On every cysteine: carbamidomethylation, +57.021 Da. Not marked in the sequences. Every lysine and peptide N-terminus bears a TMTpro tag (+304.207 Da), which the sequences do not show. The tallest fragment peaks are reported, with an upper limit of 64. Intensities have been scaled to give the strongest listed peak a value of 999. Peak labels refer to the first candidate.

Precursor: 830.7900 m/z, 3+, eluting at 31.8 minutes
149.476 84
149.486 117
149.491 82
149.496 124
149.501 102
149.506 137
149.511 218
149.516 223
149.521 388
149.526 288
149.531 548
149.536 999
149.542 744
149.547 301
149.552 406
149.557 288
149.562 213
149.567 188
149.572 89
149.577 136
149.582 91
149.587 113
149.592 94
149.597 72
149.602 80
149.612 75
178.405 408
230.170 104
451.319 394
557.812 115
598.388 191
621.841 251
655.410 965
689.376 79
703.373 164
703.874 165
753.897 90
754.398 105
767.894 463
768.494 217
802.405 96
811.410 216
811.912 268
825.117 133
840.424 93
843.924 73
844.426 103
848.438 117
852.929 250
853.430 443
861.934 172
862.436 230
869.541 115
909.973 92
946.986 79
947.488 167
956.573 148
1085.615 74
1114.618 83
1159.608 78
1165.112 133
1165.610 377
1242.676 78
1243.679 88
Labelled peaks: {"451.319": "y1", "557.812": "b7²⁺", "598.388": "y2", "621.841": "b8²⁺", "655.410": "y3", "703.373": "b9²⁺", "703.874": "b9²⁺+i", "767.894": "b10²⁺", "768.494": "y4", "802.405": "b11-H2O²⁺", "811.410": "b11²⁺", "811.912": "b11²⁺+i", "825.117": "precursor-NH3³⁺", "852.929": "b12-H2O²⁺", "853.430": "b12-H2O²⁺+i", "861.934": "b12²⁺", "862.436": "b12²⁺+i", "869.541": "y5", "946.986": "b14²⁺", "947.488": "b14²⁺+i", "956.573": "y6", "1085.615": "y7", "1114.618": "b7", "1242.676": "b8", "1243.679": "b8+i"}
Best hit: IRPGEQEQYESTIGFK
Estimated confidence: almost certain, 99%
Lower-ranked matches: nothing close
Modifications: only the fixed ones | Molecular formula: C99[13C]14H178N24[15N]4O34 | Monoisotopic mass: 2489.3411 Da | Precursor mass error: +2.8 ppm | Matched intensity: 41% | Cleavages seen: 9 of 15 | Taxon: Homo sapiens | Residues the ladder does not order: I1-E7

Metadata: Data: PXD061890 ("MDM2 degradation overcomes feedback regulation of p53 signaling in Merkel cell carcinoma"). Organism(s): Homo sapiens. The protease used was trypsin. How were the spectra acquired? On Orbitrap Fusion Lumos, using HCD.